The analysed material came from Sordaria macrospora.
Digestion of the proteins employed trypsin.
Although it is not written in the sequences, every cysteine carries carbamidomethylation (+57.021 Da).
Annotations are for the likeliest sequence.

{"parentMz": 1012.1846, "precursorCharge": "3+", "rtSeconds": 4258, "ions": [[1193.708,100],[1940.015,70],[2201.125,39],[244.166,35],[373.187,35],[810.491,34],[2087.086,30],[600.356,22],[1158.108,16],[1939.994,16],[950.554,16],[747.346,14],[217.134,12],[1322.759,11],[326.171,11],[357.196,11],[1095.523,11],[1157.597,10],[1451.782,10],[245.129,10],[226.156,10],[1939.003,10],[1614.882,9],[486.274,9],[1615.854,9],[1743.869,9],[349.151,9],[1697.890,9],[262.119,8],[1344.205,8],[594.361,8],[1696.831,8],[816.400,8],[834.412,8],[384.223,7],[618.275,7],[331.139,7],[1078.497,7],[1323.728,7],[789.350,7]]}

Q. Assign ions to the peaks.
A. 244.166 [y2]; 600.356 [y5]; 810.491 [y7]; 1193.708 [y11]; 1322.759 [y12]; 1451.782 [y13]; 1940.015 [y17]; 2087.086 [y18]; 2201.125 [y19]; 1157.597 [y20^2+]; 262.119 [b3]; 349.151 [b4]; 834.412 [b8]; 1095.523 [b10]; 226.156 [y2-18]; 486.274 [y4-17]; 331.139 [b4-18]; 816.400 [b8-18]; 1078.497 [b10-17]; 217.134 [int(PF-28)]; 245.129 [int(PF)]; 326.171 [int(PVE)]; 357.196 [int(PMK)]; 373.187 [int(PFQ)]; 384.223 [int(PGTK)]; 594.361 [int(PGTKPL)]; 618.275 [int(PVEYE)]; 1158.108 [y20^2+ 13C]

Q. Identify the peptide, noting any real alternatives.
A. FGGSPFQINFPVEYEEPGTKPLPMKPK
Match probability: 0.99

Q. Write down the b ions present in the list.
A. b3, b4, b8 and b10.

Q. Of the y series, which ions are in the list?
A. y2, y5, y7, y11, y12, y13, y17, y18, y19 and y20.

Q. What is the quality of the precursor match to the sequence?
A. Using the theoretical m/z of 1012.1843, one obtains an error of +0.3 ppm.

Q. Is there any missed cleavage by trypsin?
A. No missed cleavages.